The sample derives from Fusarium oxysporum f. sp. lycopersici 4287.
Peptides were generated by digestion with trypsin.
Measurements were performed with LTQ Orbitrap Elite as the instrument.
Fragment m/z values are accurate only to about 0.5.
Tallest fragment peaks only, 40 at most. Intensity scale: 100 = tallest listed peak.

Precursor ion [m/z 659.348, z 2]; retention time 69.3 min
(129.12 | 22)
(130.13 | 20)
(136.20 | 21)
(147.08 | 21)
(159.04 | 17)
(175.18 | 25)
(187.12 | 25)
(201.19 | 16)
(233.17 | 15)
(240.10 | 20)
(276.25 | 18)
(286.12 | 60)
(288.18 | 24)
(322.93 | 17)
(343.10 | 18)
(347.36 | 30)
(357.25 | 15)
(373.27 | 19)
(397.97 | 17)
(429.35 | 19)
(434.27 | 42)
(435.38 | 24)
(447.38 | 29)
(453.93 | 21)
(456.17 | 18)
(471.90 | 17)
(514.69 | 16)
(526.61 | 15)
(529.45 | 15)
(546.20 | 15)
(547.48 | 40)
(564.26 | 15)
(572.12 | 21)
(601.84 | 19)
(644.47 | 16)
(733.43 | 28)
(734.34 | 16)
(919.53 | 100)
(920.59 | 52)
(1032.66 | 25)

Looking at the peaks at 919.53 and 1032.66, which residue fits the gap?
They sit 113.13 apart, and that matches leucine or isoleucine (L/I) (residue mass 113.08).

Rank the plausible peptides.
GDIIGEADISSLK - confident, 99%

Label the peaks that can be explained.
y_1-18 129.12 | y_1 147.08 | b_3 286.12 | y_3 347.36 | y_4 434.27 | b_5 456.17 | y_5-18 529.45 | y_5 547.48 | y_6-18 644.47 | y_7 733.43 | y_7 isotope 734.34 | y_9 919.53 | y_9 isotope 920.59 | y_10 1032.66

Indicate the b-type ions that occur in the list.
b3 and b5.